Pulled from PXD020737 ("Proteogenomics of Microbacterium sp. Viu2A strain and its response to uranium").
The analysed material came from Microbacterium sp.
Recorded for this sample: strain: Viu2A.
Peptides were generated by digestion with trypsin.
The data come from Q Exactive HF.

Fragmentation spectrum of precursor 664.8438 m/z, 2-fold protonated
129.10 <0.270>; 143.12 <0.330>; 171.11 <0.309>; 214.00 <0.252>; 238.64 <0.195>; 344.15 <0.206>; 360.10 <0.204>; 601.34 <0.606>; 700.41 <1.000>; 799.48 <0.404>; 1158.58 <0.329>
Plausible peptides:
  VADDEVVQQAVR (very likely)
Modifications: none
Formula: C55H93N17O21
Error: -0.1 ppm
Matched intensity: 83%
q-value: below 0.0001
Peak annotations: 143.12 = a2, 171.11 = b2, 344.15 = int. DEV, 360.10 = int. DDE, 601.34 = y5, 700.41 = y6, 799.48 = y7, 1158.58 = y10